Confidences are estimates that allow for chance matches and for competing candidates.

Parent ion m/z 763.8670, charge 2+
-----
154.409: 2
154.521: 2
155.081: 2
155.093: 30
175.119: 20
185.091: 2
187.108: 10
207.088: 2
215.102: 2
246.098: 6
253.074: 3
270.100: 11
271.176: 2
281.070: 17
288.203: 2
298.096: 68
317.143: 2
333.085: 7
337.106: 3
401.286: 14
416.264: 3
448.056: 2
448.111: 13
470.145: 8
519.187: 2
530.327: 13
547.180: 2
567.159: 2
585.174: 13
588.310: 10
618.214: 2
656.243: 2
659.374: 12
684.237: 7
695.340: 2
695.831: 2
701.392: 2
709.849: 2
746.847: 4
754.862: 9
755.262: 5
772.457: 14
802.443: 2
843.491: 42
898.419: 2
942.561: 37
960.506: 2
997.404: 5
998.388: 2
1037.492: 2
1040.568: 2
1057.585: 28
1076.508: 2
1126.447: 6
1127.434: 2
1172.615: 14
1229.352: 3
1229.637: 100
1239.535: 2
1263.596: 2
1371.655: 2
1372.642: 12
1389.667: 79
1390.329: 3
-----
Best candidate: HC(cam)GDDVALEELIR (secure, 99%)
Mods: carbamidomethylation on C2 | Explained intensity: 82% | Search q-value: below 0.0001 | Protein: Bacterioferritin (B9G79_11270, A0A1Z3N9G4) | Protein positions: 109-121 | Measured neutral mass: 1525.719 Da | Order not shown by the fragments: none
Assigned peaks:
y11 1229.637
y12 1389.667
b2 298.096
y7 843.491
y8 942.561
y9 1057.585
y1 175.119
y6 772.457
y3 401.286
y10 1172.615
y4 530.327
b5 585.174
int C(cam)GDD 448.111
y5 659.374
y12-NH3 1372.642
a2 270.100
int DV-CO 187.108
prec-H2O²⁺ 754.862
b4 470.145
b6 684.237
int C(cam)GD 333.085
b10 1126.447
b9 997.404
b3-H2O 337.106
a6 656.243
y12²⁺ 695.340
b11 1239.535
y12-H2O 1371.655
y9-NH3 1040.568
b5-H2O 567.159
y2 288.203
y2-NH3 271.176
int DV 215.102

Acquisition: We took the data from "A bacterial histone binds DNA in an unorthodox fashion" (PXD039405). Conditions of this sample: organism: Bdellovibrio bacteriovorus; material: cells; extract: whole cell extract; method: Q Exactive, HCD, 120 min gradient. Proteolytic enzyme: trypsin. Method used for fragmentation: HCD.